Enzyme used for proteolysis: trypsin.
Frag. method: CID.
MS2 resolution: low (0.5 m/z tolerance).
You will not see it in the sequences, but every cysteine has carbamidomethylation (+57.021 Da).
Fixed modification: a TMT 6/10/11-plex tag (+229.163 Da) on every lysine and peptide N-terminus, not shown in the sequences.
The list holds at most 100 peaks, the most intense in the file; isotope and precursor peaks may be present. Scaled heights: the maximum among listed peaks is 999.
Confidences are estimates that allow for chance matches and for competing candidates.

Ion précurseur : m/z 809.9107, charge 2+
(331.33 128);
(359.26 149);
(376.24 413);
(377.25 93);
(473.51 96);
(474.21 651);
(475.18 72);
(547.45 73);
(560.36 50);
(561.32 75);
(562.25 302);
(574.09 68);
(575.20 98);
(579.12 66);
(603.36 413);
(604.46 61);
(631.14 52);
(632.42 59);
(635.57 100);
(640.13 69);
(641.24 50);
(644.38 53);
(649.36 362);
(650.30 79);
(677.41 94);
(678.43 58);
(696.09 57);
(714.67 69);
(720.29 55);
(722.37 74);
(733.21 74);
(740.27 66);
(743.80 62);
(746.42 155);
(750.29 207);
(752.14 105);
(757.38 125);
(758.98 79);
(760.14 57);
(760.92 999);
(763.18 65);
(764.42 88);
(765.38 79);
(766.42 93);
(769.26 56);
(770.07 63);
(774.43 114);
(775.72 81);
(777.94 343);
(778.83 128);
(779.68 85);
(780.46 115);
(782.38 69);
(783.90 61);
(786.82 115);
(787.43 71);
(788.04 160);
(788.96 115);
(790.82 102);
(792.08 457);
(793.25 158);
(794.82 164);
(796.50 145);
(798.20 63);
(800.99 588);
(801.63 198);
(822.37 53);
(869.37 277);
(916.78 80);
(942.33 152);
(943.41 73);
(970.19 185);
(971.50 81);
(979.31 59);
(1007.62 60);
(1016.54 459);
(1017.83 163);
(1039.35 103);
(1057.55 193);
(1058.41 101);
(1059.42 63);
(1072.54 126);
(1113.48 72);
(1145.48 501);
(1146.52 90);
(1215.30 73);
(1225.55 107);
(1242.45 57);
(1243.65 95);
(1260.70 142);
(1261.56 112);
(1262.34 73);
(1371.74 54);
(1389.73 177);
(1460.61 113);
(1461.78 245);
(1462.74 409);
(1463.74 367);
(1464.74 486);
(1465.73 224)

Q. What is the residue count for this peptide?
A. The peptide is 9 residues long.

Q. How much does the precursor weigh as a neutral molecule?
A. In daltons, 1617.807, from (m/z − 1.00728) × 2.

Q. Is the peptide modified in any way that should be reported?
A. Negative.

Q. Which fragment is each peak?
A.
* 376.24 = y1
* 562.25 = y2
* 649.36 = y3
* 869.37 = y5
* 1016.54 = y6
* 1145.48 = y7
* 1260.70 = y8
* 359.26 = b1
* 474.21 = b2
* 603.36 = b3
* 750.29 = b4
* 1057.55 = b7
* 632.42 = y3-NH3
* 1242.45 = y8-H2O
* 1039.35 = b7-H2O
* 1225.55 = b8-H2O
* 331.33 = a1
* 575.20 = a3
* 722.37 = a4
* 1243.65 = b8 or y8-NH3
* 800.99 = precursor-H2O 2+
* 377.25 = y1 13C
* 475.18 = b2 13C
* 604.46 = b3 13C
* 650.30 = y3 13C
* 1058.41 = b7 13C
* 1146.52 = y7 13C
* 1261.56 = y8 13C

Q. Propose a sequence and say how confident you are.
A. {"EDEFGYSWK": 0.99}

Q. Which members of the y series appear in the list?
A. y1, y2, y3, y5, y6, y7 and y8.

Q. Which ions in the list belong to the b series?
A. b1, b2, b3, b4 and b7.